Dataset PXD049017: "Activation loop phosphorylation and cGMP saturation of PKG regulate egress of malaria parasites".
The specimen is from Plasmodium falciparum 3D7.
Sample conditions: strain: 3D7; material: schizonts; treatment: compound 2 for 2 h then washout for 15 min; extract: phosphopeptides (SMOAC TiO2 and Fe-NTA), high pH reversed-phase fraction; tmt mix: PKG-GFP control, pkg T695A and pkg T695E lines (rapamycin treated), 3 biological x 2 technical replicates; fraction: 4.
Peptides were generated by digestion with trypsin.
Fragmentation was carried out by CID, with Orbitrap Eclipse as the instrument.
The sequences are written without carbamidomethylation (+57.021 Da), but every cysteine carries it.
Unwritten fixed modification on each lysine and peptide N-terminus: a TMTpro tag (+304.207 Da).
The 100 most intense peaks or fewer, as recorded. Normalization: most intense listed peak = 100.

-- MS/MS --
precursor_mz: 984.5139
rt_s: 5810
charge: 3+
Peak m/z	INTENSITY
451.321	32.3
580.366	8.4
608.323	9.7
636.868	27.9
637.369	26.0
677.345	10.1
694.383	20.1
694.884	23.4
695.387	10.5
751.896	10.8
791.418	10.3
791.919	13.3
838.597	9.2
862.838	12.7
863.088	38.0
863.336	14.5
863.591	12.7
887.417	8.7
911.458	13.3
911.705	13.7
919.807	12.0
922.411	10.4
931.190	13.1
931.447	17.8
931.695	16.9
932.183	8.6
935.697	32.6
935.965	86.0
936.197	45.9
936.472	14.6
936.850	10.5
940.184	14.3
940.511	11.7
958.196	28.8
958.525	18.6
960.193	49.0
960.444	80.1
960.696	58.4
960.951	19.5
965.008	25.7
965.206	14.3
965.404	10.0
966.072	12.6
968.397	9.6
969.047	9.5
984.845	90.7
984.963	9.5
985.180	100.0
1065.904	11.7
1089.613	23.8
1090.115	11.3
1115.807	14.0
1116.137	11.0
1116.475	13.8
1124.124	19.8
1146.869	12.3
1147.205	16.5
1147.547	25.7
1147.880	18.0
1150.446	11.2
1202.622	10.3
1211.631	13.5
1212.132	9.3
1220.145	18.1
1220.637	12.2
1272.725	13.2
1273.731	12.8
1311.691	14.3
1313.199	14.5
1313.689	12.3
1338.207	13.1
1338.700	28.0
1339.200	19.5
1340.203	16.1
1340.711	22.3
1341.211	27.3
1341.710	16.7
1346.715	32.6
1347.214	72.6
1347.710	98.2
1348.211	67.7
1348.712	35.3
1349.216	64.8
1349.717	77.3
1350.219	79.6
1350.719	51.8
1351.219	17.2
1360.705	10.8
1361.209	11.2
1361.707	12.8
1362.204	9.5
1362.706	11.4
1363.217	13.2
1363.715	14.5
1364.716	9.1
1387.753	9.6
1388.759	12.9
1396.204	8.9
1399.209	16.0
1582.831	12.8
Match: SSES(ph)LKEDDEFFLERK - 0.90
PTMs: phosphorylation on S4
Elemental formula: C109[13C]21H207N24[15N]6O44P
Calculated monoisotopic mass: 2950.5147 Da
Bond coverage: 5 of 15
Protein's organism: Plasmodium falciparum
Observed mass: 2950.520 Da
Fragment assignments:
m/z 451.32: y1
m/z 1272.73: y7
m/z 636.87: y7²⁺
m/z 1387.75: y8
m/z 694.38: y8²⁺
m/z 751.90: y9²⁺
m/z 608.32: b3
m/z 677.35: b4-H3PO4
m/z 791.42: b9-H3PO4²⁺
m/z 637.37: y7²⁺ M+1
m/z 694.88: y8²⁺ M+1
m/z 695.39: y8²⁺ M+2
m/z 791.92: b9-H3PO4²⁺ M+1
m/z 1273.73: y7 M+1
m/z 1388.76: y8 M+1